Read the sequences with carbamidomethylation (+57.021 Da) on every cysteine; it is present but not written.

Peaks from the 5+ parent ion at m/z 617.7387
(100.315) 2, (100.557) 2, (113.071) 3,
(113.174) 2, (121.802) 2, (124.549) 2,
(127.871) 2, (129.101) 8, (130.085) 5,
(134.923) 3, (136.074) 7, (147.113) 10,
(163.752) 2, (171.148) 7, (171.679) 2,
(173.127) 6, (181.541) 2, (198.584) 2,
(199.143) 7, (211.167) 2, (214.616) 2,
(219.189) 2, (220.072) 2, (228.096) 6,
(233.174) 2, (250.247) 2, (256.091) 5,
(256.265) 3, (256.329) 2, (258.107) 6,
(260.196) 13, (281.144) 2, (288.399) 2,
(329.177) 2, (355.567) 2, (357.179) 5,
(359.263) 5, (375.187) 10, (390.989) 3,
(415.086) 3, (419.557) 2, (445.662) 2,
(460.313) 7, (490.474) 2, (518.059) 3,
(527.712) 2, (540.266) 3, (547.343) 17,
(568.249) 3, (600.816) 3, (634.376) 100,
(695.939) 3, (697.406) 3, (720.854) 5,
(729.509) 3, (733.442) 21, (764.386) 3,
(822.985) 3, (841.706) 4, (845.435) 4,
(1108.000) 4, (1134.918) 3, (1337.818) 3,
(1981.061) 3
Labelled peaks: y1 +K at 147.113; y2 +L at 260.196; y3 +V at 359.263; y4 +T at 460.313; y5 +S at 547.343; y6 +S at 634.376; y7 +V at 733.442; y1-H2O at 129.101; y1-NH3 at 130.085; internal-VV-CO at 171.148; internal-VV at 199.143; internal-TVSS at 375.187; internal-PDEVV at 540.266; Imm-Y at 136.074
Proposed peptide: YRVVYYPTRGGKPDEVVVDGTVSSTVLK
Reliability: 90%
Runners-up: none
Modifications: none | Chemical formula: C139H222N36O43 | Intensity explained: 60% | Bond coverage: 7 of 27 | Organism: Homo sapiens | Precursor neutral mass: 3083.657 Da | Order not fixed by the main ion series: Y1-T21

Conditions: Sample: Homo sapiens. The proteins were cleaved with trypsin. How were the ions fragmented? By HCD.